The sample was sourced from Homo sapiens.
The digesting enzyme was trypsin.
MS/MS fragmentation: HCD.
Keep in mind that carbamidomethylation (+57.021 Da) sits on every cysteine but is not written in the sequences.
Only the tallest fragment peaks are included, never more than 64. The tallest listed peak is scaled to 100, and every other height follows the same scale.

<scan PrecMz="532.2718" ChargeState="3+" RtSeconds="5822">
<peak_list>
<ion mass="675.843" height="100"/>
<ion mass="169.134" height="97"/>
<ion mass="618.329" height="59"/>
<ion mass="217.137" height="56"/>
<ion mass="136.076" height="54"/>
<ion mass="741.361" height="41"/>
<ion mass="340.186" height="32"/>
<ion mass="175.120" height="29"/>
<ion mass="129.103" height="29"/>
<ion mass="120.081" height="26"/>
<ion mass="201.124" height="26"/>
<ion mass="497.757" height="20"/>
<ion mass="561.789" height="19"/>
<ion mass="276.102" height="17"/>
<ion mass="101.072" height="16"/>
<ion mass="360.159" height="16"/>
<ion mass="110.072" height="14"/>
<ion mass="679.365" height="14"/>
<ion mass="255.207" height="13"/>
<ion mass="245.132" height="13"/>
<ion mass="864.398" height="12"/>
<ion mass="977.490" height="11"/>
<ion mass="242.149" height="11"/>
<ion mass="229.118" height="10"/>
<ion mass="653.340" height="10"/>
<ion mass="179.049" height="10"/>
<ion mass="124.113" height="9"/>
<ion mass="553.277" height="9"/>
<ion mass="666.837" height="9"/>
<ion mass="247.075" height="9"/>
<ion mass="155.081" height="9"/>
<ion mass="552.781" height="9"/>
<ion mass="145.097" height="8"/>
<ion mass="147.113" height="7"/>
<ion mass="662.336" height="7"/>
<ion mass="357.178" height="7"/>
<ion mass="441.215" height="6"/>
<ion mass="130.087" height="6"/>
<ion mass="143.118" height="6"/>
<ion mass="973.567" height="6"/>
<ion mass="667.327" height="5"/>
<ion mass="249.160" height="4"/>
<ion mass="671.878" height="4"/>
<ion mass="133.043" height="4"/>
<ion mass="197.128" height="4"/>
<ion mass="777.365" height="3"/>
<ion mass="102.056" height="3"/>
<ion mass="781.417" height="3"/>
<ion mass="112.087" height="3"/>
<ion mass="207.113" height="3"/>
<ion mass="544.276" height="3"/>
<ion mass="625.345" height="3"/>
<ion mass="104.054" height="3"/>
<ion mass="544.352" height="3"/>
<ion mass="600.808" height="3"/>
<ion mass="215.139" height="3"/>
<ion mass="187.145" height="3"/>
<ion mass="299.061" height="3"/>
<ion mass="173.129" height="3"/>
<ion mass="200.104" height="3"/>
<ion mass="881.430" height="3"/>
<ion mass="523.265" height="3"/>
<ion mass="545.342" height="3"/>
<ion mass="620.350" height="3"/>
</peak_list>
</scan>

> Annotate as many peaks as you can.
175.120 y1
679.365 y5
340.186 y5^2
881.430 y7
441.215 y7^2
497.757 y8^2
561.789 y9^2
618.329 y10^2
675.843 y11^2
741.361 y12^2
245.132 b2
360.159 b3
662.336 y5-17
777.365 y6-17
864.398 y7-17
977.490 y8-17
552.781 y9-18^2
553.277 y9-17^2
666.837 y11-18^2
667.327 y11-17^2
217.137 a2
173.129 int LS-28
201.124 int LS
229.118 int DL
242.149 int LQ
247.075 int MD
357.178 int DLQ
101.072 immonium Q
104.054 immonium M
112.087 immonium R-17
120.081 immonium F

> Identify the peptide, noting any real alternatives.
LMDLQLSDSNFRR
Reliability: 99%

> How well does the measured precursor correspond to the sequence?
By calculation the m/z is 532.2717, which means an error of +0.2 ppm.

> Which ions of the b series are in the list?
b2 and b3.

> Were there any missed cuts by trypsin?
The enzyme failed to cut after R12, giving a count of 1.

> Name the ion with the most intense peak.
The annotation at m/z 675.843 is y11^2, which stands for the last 11 residues (DLQLSDSNFRR), charge 2+.